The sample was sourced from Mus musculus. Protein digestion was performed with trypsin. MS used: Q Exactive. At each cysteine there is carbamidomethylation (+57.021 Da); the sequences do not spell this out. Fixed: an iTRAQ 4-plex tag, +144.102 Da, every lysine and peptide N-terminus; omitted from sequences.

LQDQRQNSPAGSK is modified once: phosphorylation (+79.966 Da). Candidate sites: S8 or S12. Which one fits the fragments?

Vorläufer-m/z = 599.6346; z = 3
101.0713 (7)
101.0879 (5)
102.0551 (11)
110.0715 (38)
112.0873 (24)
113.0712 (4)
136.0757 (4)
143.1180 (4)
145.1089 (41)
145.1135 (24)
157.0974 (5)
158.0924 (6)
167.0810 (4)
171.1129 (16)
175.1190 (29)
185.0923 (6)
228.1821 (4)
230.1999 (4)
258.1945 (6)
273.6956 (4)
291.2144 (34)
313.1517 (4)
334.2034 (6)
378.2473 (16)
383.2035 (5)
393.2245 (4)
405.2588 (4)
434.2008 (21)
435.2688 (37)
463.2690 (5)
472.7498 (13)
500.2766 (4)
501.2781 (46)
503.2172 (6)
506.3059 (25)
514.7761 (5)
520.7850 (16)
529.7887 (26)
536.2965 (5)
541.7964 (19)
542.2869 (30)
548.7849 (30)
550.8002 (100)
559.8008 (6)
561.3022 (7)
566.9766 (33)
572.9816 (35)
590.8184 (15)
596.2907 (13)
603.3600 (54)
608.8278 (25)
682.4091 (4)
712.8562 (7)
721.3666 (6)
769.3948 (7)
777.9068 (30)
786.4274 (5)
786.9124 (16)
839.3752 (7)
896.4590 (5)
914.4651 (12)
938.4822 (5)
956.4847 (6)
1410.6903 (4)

The site of modification is S8; the peptide is LQDQRQNS[+79.9663]PAGSK. The fragment evidence, y3 at 435.2688, y4 at 506.3059 and y5 at 603.3600, agrees with S8 but not with S12.

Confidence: confident, 99%
Fragment ions:
m/z 101.0713: imm(Q)
m/z 112.0873: imm(R-NH3)
m/z 145.1089: cleaved tag
m/z 230.1999: a1
m/z 258.1945: b1
m/z 291.2144: y1
m/z 313.1517: internal PAGS
m/z 378.2473: y2
m/z 393.2245: b5^2
m/z 435.2688: y3
m/z 501.2781: b3
m/z 506.3059: y4
m/z 548.7849: b8-H3PO4^2
m/z 566.9766: parent-H3PO4^3
m/z 603.3600: y5
m/z 721.3666: y12-H3PO4^2
m/z 786.4274: y7-H3PO4
m/z 896.4590: b6-NH3